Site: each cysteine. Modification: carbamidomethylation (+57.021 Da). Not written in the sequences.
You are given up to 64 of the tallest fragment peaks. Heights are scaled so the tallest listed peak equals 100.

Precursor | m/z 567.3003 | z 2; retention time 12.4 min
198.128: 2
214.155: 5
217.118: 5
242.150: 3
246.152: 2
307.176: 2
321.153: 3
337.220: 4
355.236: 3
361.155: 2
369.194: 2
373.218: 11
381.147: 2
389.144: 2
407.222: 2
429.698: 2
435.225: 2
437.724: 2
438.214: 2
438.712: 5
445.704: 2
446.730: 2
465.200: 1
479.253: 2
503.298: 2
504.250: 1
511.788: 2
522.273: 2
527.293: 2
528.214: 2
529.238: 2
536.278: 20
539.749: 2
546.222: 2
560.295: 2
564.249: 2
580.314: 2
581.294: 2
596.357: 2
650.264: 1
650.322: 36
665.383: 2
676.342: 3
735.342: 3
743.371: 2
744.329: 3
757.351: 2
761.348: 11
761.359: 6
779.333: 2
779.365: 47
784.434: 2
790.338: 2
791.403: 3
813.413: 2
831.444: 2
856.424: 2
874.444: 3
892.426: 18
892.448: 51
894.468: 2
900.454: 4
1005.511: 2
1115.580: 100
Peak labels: y7 892.448, y6 779.365, y5 650.322, y4 536.278, y3 373.218, y6-H2O 761.359, y2 217.118, a2 214.155, b7-NH3 900.454, b3-H2O 337.220, b2 242.150, b3 355.236, y7-H2O 874.444, b5-H2O 580.314, y7 2+ 446.730, y7-NH3 2+ 438.214, b6-H2O 743.371, b5-NH3 581.294, y7-H2O 2+ 437.724
Leading candidate: QILENYRPT (confidence 0.99)
Elemental formula: C50H80N14O16
Precursor mass error: -1.4 ppm
Bond coverage: 6 of 8
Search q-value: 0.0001
Protein: Vacuolar protein sorting-associated protein 38 (VPS38, Q05919)
Location: 431-439
Neutral mass: 1132.586 Da

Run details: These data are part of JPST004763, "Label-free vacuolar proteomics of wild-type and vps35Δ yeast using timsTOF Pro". Sample organism: Saccharomyces cerevisiae. Sample details: strain: BY4741; material: isolated vacuoles; genotype: vps35 deletion; time: stationary phase. Proteolysis was carried out with trypsin. The measurements were made on timsTOF Pro.